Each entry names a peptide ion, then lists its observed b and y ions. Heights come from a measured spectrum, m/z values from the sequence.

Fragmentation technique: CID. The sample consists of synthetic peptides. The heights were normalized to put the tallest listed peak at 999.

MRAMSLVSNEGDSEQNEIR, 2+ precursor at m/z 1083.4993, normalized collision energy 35
359.186   10 [b3]
417.246   15 [y3]
490.226   19 [b4]
524.239   35 [y9++]
531.289   44 [y4]
560.268   10 [b10++]
577.258   9 [b5]
645.781   12 [y11++]
659.347   80 [y5]
689.297   52 [y12++]
689.808   52 [b13++]
690.343   46 [b6]
754.329   23 [b14++]
788.390   39 [y6]
789.411   147 [b7]
795.374   20 [y14++]
818.359   28 [b15++]
875.380   999 [b16++]
875.422   999 [y7]
876.443   285 [b8]
904.410   41 [y16++]
939.901   27 [b17++]
939.929   27 [y17++]
990.449   150 [y8]
990.486   150 [b9]
996.443   73 [b18++]
1017.979   61 [y18++]
1047.470   380 [y9]
1119.529   221 [b10]
1176.513   123 [y10]
1176.550   123 [b11]
1290.556   43 [y11]
1291.577   980 [b12]
1377.588   105 [y12]
1378.609   110 [b13]
1476.656   74 [y13]
1507.652   153 [b14]
1589.740   41 [y14]
1635.710   23 [b15]
1676.772   12 [y15]
1749.753   23 [b16]
1878.796   212 [b17]
1878.850   212 [y17]

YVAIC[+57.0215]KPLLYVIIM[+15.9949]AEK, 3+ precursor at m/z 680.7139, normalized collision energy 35
263.139   82 [b2]
276.155   14 [y2]
304.160   3 [y5++]
334.176   50 [b3]
347.193   26 [y3]
360.702   17 [y6++]
368.197   2 [b6++]
410.236   30 [y7++]
416.723   4 [b7++]
447.260   41 [b4]
473.265   22 [b8++]
491.768   52 [y8++]
494.228   66 [y4]
529.807   21 [b9++]
548.310   19 [y9++]
604.852   26 [y10++]
607.291   243 [b5]
607.312   243 [y5]
611.339   118 [b10++]
653.378   27 [y11++]
660.873   255 [b11++]
720.396   291 [y6]
735.386   16 [b6]
773.957   52 [b13++]
797.441   217 [y13++]
819.464   124 [y7]
832.439   8 [b7]
847.475   73 [b14++]
853.983   150 [y14++]
882.993   34 [b15++]
889.501   999 [y15++]
939.036   15 [y16++]
945.523   18 [b8]
982.528   60 [y8]
1058.607   70 [b9]
1095.612   7 [y9]
1208.696   2 [y10]
1221.670   31 [b10]
1305.749   9 [y11]
1320.738   15 [b11]
1433.823   5 [b12]
1433.844   5 [y12]
1546.907   1 [b13]

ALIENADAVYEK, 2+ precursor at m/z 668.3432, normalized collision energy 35
276.155   52 [y2]
298.213   118 [b3]
398.198   1 [y7++]
427.255   114 [b4]
439.219   612 [y3]
455.219   8 [y8++]
519.741   18 [y9++]
538.287   141 [y4]
541.298   74 [b5]
576.283   999 [y10++]
609.324   120 [y5]
612.335   114 [b6]
632.825   68 [y11++]
724.351   392 [y6]
727.362   62 [b7]
795.388   241 [y7]
798.399   61 [b8]
897.468   349 [b9]
909.431   581 [y8]
1038.474   654 [y9]
1060.531   77 [b10]
1151.558   294 [y10]
1189.573   67 [b11]
1264.642   3 [y11]

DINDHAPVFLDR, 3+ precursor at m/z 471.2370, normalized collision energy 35
175.119   24 [y1]
202.119   26 [y3++]
229.118   86 [b2]
275.653   160 [y4++]
290.146   81 [y2]
298.127   3 [b5++]
325.187   9 [y5++]
333.646   11 [b6++]
343.161   14 [b3]
373.713   136 [y6++]
382.172   51 [b7++]
403.230   202 [y3]
431.706   260 [b8++]
458.188   9 [b4]
505.241   143 [b9++]
535.275   57 [y9++]
550.298   418 [y4]
561.783   91 [b10++]
592.296   999 [y10++]
595.247   11 [b5]
619.296   12 [b11++]
648.838   3 [y11++]
649.367   46 [y5]
666.284   63 [b6]
746.420   16 [y6]
763.337   3 [b7]
817.457   3 [y7]
862.405   93 [b8]
1009.474   15 [b9]

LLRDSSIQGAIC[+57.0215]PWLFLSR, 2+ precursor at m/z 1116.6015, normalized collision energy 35
375.235   12 [y3]
383.277   79 [b3]
498.303   317 [b4]
521.288   29 [b10++]
522.303   113 [y4]
577.830   17 [b11++]
585.336   33 [b5]
596.321   33 [y9++]
631.839   28 [y10++]
635.388   119 [y5]
657.845   55 [b12++]
660.350   6 [y11++]
672.367   55 [b6]
706.372   16 [b13++]
724.379   17 [y12++]
785.452   140 [b7]
799.411   86 [b14++]
821.467   30 [y6]
824.437   35 [y14++]
855.953   82 [b15++]
913.510   193 [b8]
918.520   592 [y7]
925.467   47 [y16++]
929.488   34 [b16++]
970.532   159 [b9]
986.030   120 [b17++]
1003.517   107 [y17++]
1029.546   62 [b18++]
1041.569   269 [b10]
1060.059   138 [y18++]
1078.550   705 [y8]
1154.653   404 [b11]
1191.634   349 [y9]
1262.671   234 [y10]
1314.683   398 [b12]
1319.693   572 [y11]
1411.736   39 [b13]
1447.751   468 [y12]
1560.836   197 [y13]
1597.816   157 [b14]
1647.868   238 [y14]
1710.900   188 [b15]
1734.900   999 [y15]
1857.968   149 [b16]
1971.052   45 [b17]

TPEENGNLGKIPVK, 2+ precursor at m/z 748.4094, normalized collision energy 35
246.181   48 [y2]
328.150   57 [b3]
343.234   906 [y3]
456.318   250 [y4]
457.193   122 [b4]
463.295   40 [y9++]
520.317   40 [y10++]
571.236   81 [b5]
577.296   86 [b11++]
584.413   369 [y5]
625.822   51 [b12++]
628.257   90 [b6]
641.434   374 [y6]
649.359   582 [y12++]
675.357   185 [b13++]
697.886   550 [y13++]
742.300   143 [b7]
754.519   37 [y7]
855.384   115 [b8]
868.561   193 [y8]
912.406   87 [b9]
925.583   199 [y9]
1039.626   323 [y10]
1040.501   370 [b10]
1153.585   999 [b11]
1168.668   269 [y11]
1250.638   49 [b12]
1297.711   95 [y12]
1349.706   332 [b13]

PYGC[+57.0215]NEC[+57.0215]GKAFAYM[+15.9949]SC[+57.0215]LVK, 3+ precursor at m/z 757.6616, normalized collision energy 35
246.181   13 [y2]
260.152   5 [y4++]
261.123   42 [b2]
318.145   23 [b3]
359.265   17 [y3]
377.185   3 [y6++]
458.717   21 [y7++]
478.175   37 [b4]
494.236   19 [y8++]
519.296   38 [y4]
533.708   13 [b9++]
567.770   30 [y9++]
569.226   109 [b10++]
592.218   40 [b5]
603.288   22 [y10++]
606.328   75 [y5]
642.760   73 [b11++]
667.336   32 [y11++]
678.279   78 [b12++]
695.846   92 [y12++]
721.261   171 [b6]
775.862   59 [y13++]
833.328   29 [b14++]
840.383   54 [y14++]
881.292   57 [b7]
897.405   93 [y15++]
916.427   243 [y7]
938.313   44 [b8]
956.860   41 [b16++]
977.420   90 [y16++]
987.464   218 [y8]
1005.931   999 [y17++]
1013.402   76 [b17++]
1062.936   100 [b18++]
1066.408   82 [b9]
1134.532   148 [y9]
1137.445   29 [b10]
1205.569   94 [y10]
1284.514   17 [b11]
1333.664   3 [y11]
1355.551   10 [b12]
1390.686   4 [y12]
1518.614   2 [b13]
1550.716   1 [y13]
1665.649   1 [b14]
1752.682   1 [b15]
1912.712   1 [b16]

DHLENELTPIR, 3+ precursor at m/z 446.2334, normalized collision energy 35
127.050   1 [b2++]
175.119   62 [y1]
193.132   89 [y3++]
243.655   124 [y4++]
253.093   101 [b2]
288.203   49 [y2]
300.197   85 [y5++]
305.135   25 [b5++]
366.177   37 [b3]
369.656   178 [b6++]
385.256   609 [y3]
421.740   76 [y7++]
426.198   999 [b7++]
476.722   913 [b8++]
486.261   917 [y8++]
486.303   917 [y4]
495.220   44 [b4]
525.249   16 [b9++]
581.791   105 [b10++]
599.388   123 [y5]
609.263   40 [b5]
611.333   34 [y10++]
728.430   2 [y6]
738.305   403 [b6]
851.389   71 [b7]
952.437   25 [b8]

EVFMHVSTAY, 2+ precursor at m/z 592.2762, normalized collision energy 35
182.081   580 [y1]
229.118   91 [b2]
253.118   280 [y2]
339.166   3 [y6++]
354.166   163 [y3]
372.181   8 [b6++]
376.187   36 [b3]
415.697   7 [b7++]
441.198   100 [y4]
466.221   32 [b8++]
478.221   174 [y8++]
501.739   877 [b9++]
507.227   19 [b4]
527.755   12 [y9++]
540.266   70 [y5]
644.286   58 [b5]
677.325   121 [y6]
743.354   140 [b6]
808.366   112 [y7]
830.387   225 [b7]
931.434   197 [b8]
955.434   441 [y8]
1002.471   999 [b9]
1054.503   2 [y9]

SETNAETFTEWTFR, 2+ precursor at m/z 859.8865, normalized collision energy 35
318.130   44 [b3]
322.187   145 [y2]
423.235   381 [y3]
432.173   32 [b4]
503.210   223 [b5]
544.264   47 [y8++]
608.785   30 [y9++]
609.314   791 [y4]
632.252   188 [b6]
644.304   33 [y10++]
701.325   76 [y11++]
733.300   168 [b7]
738.357   404 [y5]
751.849   250 [y12++]
816.370   245 [y13++]
839.405   700 [y6]
880.368   84 [b8]
981.416   106 [b9]
986.473   526 [y7]
1087.521   999 [y8]
1110.459   234 [b10]
1216.563   732 [y9]
1287.600   226 [y10]
1296.538   216 [b11]
1397.586   100 [b12]
1401.643   48 [y11]
1502.691   68 [y12]
1544.654   69 [b13]

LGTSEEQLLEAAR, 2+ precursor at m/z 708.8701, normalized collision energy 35
246.156   103 [y2]
272.160   59 [b3]
317.193   384 [y3]
336.706   11 [y6++]
359.193   21 [b4]
400.735   6 [y7++]
446.236   999 [y4]
465.256   9 [y8++]
488.235   58 [b5]
529.777   7 [y9++]
559.320   858 [y5]
573.293   37 [y10++]
617.278   114 [b6]
623.817   208 [y11++]
652.328   99 [y12++]
672.404   504 [y6]
745.336   135 [b7]
800.462   600 [y7]
858.420   283 [b8]
929.505   789 [y8]
971.504   348 [b9]
1058.548   325 [y9]
1100.547   258 [b10]
1145.580   315 [y10]
1171.584   115 [b11]
1242.621   185 [b12]
1246.627   26 [y11]
1303.649   46 [y12]

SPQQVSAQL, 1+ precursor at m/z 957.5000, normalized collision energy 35
313.151   16 [b3]
331.198   5 [y3]
418.230   17 [y4]
441.209   186 [b4]
517.298   25 [y5]
540.278   629 [b5]
627.310   192 [b6]
645.357   118 [y6]
698.347   402 [b7]
773.415   114 [y7]
826.405   999 [b8]
870.468   23 [y8]